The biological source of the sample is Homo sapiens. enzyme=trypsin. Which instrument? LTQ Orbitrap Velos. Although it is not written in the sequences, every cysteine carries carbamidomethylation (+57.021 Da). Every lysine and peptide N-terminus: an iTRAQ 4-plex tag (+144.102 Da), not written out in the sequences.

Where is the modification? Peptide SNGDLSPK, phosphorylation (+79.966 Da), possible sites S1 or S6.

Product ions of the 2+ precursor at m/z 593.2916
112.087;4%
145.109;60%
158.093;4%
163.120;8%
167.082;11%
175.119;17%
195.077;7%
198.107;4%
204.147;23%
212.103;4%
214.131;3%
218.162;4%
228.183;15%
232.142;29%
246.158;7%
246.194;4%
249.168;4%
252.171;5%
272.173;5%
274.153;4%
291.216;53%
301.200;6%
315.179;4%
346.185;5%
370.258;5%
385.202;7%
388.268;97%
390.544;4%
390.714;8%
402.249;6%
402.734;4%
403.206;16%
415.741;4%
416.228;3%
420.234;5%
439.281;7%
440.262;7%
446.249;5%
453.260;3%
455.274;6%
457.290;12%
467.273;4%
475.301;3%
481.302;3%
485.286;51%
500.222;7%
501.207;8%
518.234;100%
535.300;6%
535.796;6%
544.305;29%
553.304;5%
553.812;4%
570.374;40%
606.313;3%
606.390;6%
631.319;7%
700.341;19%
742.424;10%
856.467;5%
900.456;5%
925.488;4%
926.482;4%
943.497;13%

Site assignment: S6 (SNGDLS[+79.9663]PK). The signal assigned to b1 at 232.142, b3 at 403.206 and b4 at 518.234 is compatible with S6 and not with S1.

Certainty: firm, 99%
Annotated peaks: 291.216 = y1; 388.268 = y2; 232.142 = b1; 346.185 = b2; 403.206 = b3; 518.234 = b4; 631.319 = b5; 370.258 = y2-H2O; 457.290 = y3-H3PO4; 570.374 = y4-H3PO4; 742.424 = y6-H3PO4; 856.467 = y7-H3PO4; 500.222 = b4-H2O; 501.207 = b4-NH3; 700.341 = b6-H3PO4; 204.147 = a1; 544.305 = parent-H3PO4(2+); 145.109 = intact tag